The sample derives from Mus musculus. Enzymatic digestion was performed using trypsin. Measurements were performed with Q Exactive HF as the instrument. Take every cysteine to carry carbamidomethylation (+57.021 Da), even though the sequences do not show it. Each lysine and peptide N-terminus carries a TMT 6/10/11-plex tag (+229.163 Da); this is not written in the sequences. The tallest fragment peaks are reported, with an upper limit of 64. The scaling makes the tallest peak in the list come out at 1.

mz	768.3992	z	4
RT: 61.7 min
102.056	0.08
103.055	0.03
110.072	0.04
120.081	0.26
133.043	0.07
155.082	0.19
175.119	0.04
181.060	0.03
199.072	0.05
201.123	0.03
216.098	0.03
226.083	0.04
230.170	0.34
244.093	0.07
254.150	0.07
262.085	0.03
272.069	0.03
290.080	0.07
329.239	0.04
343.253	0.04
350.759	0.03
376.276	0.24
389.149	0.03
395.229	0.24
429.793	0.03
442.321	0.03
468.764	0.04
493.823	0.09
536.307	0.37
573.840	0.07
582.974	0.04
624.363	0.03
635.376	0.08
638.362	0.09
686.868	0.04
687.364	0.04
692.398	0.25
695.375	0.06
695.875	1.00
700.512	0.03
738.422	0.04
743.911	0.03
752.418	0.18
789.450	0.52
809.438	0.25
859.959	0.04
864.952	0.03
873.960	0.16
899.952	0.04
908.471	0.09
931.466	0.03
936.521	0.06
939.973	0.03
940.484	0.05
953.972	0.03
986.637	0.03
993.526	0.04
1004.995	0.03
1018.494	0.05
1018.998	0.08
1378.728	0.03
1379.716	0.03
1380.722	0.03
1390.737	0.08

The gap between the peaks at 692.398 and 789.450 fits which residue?
The spacing comes out at 97.052. That corresponds to proline (P), residue mass 97.053.

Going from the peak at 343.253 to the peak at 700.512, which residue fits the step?
A difference of 357.259 is observed; it matches lysine (K) with a TMT 6/10/11-plex tag, residue mass 357.258.

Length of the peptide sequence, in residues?
A total of 20 residues.

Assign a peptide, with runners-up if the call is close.
#1 IKGTQCEDINECEVFPGVCK, almost certain

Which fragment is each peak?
{"b8++": 695.875, "y5": 789.450, "y2": 536.307, "intact tag": 230.170, "imm F": 120.081, "b10++": 809.438, "y4": 692.398, "y1": 376.276, "y5++": 395.229, "internal PG": 155.082, "b9++": 752.418, "b11++": 873.960, "b7++": 638.362, "b5++": 493.823, "b8": 1390.737, "imm E": 102.056, "b13++ M+1": 1018.998, "y3": 635.376, "imm C(cam)": 133.043, "internal NE": 244.093, "internal CE": 290.080, "b6++": 573.840, "internal PGV": 254.150, "y6": 936.521, "b13++": 1018.494, "b8-NH3++": 687.364, "internal NE-H2O": 226.083, "y6++": 468.764, "b8-H2O++": 686.868, "b1": 343.253, "b12++": 953.972, "internal CE-H2O": 272.069, "b2": 700.512, "b2++": 350.759, "b11-H2O++": 864.952, "b5": 986.637, "internal CE-CO": 262.085, "internal NE-CO": 216.098, "b4++": 429.793, "internal CEV": 389.149}